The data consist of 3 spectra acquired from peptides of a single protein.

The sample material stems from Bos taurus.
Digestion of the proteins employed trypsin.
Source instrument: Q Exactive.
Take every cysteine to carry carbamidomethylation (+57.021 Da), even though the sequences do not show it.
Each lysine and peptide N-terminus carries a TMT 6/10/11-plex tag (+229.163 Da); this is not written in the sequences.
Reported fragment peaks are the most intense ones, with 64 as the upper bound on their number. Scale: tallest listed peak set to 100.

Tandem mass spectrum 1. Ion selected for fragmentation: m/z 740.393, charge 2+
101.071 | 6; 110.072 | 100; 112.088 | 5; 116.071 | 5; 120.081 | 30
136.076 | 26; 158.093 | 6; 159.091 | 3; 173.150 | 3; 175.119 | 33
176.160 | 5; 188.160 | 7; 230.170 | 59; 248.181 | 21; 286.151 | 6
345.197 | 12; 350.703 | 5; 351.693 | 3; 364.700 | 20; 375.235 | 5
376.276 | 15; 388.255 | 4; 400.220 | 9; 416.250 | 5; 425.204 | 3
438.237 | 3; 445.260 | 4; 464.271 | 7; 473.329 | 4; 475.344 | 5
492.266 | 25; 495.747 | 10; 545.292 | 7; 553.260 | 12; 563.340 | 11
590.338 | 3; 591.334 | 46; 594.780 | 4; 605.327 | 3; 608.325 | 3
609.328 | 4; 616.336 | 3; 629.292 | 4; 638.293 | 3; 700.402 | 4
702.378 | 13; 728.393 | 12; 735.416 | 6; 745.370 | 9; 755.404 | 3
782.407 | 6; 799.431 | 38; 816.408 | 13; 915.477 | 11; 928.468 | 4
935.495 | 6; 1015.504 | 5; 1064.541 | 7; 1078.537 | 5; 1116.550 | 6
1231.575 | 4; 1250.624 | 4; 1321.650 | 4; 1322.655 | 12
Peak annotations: 175.119 = y1+; 735.416 = y6+; 935.495 = y8+; 1064.541 = y9+; 416.250 = b1+; 545.292 = b2+; 745.370 = b4+; 816.408 = b5+; 915.477 = b6+; 1078.537 = b7+; 158.093 = y1-NH3+; 286.151 = y2-NH3+; 388.255 = a1+; 101.071 = Q immonium; 112.088 = R-NH3 immonium; 136.076 = Y immonium; 159.091 = W immonium; 230.170 = cleaved tag
Peptide call: WEAEAVYVQR [0.99]
Looks chimeric with: DFVHFDDTSEPPTETVR (3+, m/z 741.03): 375.235 = y3+; 492.266 = b2+; 591.334 = b3+; 605.327 = y5+; 702.378 = y6+; 728.393 = b4+; 799.431 = y7+; 928.468 = y8+; 1015.504 = y9+; 1116.550 = y10+; 1231.575 = y11+

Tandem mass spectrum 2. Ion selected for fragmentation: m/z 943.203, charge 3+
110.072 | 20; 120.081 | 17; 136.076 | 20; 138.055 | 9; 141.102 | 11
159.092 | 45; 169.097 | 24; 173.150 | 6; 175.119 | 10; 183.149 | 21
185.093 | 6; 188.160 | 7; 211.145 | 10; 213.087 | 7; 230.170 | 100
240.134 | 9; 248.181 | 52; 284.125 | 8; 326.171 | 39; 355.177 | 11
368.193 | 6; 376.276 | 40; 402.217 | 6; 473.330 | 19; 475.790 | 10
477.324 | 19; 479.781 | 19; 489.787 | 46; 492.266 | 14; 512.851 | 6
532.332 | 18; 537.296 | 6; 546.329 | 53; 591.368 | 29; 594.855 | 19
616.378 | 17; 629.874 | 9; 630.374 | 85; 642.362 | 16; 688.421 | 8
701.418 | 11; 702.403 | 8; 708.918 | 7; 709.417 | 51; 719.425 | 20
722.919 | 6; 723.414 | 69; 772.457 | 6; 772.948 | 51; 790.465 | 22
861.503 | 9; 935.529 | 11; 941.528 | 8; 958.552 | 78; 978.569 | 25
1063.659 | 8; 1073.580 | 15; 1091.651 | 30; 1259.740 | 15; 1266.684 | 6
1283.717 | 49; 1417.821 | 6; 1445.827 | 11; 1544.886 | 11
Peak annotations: 376.276 = y1+; 477.324 = y2+; 591.368 = y3+; 719.425 = y4+; 790.465 = y5+; 861.503 = y6+; 958.552 = y7+; 479.781 = y7++; 1073.580 = y8+; 537.296 = y8++; 1283.717 = y10+; 642.362 = y10++; 492.266 = b2+; 978.569 = b4+; 489.787 = b4++; 1091.651 = b5+; 546.329 = b5++; 594.855 = b6++; 1259.740 = b7+; 630.374 = b7++; 1445.827 = b8+; 723.414 = b8++; 1544.886 = b9+; 772.948 = b9++; 935.529 = b12++; 701.418 = y4-H2O+; 702.403 = y4-NH3+; 772.457 = y5-H2O+; 941.528 = y7-NH3+; 1266.684 = y10-NH3+; 1063.659 = a5+; 1417.821 = a8+; 141.102 = internal PA-CO; 169.097 = internal PA; 183.149 = internal IP-CO; 185.093 = internal DP-CO; 211.145 = internal IP; 213.087 = internal DP; 240.134 = internal PAA; 284.125 = internal DPA; 326.171 = internal PLD; 355.177 = internal PAW; 368.193 = internal PAAQ; 120.081 = F immonium; 159.092 = W immonium; 230.170 = cleaved tag
Peptide call: FDKEIPAWVPLDPAAQNTK [0.99]

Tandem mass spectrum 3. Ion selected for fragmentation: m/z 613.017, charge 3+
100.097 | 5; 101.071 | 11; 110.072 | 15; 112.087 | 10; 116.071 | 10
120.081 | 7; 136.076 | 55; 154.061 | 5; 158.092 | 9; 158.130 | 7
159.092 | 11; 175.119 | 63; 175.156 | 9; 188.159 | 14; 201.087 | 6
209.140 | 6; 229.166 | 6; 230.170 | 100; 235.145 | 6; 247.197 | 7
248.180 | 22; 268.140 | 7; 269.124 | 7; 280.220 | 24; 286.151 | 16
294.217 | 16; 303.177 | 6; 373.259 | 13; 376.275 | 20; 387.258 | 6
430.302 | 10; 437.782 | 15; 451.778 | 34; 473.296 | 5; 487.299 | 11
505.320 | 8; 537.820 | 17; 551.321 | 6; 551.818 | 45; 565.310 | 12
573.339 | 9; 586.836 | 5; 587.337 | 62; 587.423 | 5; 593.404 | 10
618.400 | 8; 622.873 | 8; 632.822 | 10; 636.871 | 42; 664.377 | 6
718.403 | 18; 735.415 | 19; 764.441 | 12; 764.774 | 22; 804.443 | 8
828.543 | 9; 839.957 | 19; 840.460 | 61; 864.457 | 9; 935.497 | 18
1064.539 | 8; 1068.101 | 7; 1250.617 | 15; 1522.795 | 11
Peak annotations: 175.119 = y1+; 303.177 = y2+; 565.310 = y4+; 664.377 = y5+; 735.415 = y6+; 864.457 = y7+; 935.497 = y8+; 1064.539 = y9+; 1250.617 = y10+; 587.423 = b1+; 294.217 = b1++; 387.258 = b2++; 451.778 = b3++; 487.299 = b4++; 551.818 = b5++; 587.337 = b6++; 636.871 = b7++; 718.403 = b8++; 158.092 = y1-NH3+; 286.151 = y2-NH3+; 201.087 = internal EA; 101.071 = Q immonium; 112.087 = R-NH3 immonium; 136.076 = Y immonium; 159.092 = W immonium; 230.170 = cleaved tag
Peptide call: KWEAEAVYVQR [0.99]

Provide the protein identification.
Zinc-alpha-2-glycoprotein (AZGP1, Q3ZCH5).

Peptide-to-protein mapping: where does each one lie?
FDKEIPAWVPLDPAAQNTK (144-162), KWEAEAVYVQR (164-174), WEAEAVYVQR (165-174).

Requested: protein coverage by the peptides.
They cover 30 of 299 residues (10%).